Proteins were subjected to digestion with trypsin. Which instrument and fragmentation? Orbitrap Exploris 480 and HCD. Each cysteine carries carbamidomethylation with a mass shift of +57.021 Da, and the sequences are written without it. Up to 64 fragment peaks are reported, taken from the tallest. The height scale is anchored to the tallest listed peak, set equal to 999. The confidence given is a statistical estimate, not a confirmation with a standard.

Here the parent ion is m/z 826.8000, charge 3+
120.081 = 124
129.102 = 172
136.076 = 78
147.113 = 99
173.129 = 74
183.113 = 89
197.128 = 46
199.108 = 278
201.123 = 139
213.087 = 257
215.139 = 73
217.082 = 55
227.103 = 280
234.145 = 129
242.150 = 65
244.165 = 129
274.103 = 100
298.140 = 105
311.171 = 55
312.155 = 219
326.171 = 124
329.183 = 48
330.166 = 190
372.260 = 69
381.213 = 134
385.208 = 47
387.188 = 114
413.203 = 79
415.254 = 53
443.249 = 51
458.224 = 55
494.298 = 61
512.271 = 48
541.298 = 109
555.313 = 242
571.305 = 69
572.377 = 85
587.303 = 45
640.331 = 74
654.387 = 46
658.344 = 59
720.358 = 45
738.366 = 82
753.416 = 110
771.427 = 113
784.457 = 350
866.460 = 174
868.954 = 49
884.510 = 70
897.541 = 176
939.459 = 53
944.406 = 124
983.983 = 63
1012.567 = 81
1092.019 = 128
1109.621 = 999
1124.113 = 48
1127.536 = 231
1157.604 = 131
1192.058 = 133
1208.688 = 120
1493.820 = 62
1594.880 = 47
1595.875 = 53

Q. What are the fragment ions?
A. {"y1-18": 129.102, "y1": 147.113, "a2": 173.129, "b2-18": 183.113, "int. VP": 197.128, "b2": 201.123, "int. PD": 213.087, "int. LT": 215.139, "int. SE": 217.082, "int. IQ": 242.150, "y2": 244.165, "int. TGD": 274.103, "int. IQS-18": 311.171, "b3-18": 312.155, "int. PDL": 326.171, "int. IQS": 329.183, "b3": 330.166, "y3": 372.260, "int. GDIV": 385.208, "int. LTGD": 387.188, "int. LPDS": 413.203, "a4": 415.254, "b4": 443.249, "int. SEIQ": 458.224, "int. PDSLK": 541.298, "y10^2+": 555.313, "b5": 571.305, "y5": 572.377, "b6-18": 640.331, "b6": 658.344, "b7-18": 753.416, "b7": 771.427, "y7": 784.457, "b8": 884.510, "y8": 897.541, "y9": 1012.567, "y10": 1109.621, "b11": 1157.604, "y11": 1208.688, "y14": 1493.820, "y15": 1594.880, "y15 isotope": 1595.875}

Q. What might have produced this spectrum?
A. ISEIQSILTGDIVPDLPDSLKPK
Certainty: 90%

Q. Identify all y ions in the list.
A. y1, y2, y3, y5, y7, y8, y9, y10, y11, y14 and y15.

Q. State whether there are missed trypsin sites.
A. Count: 0.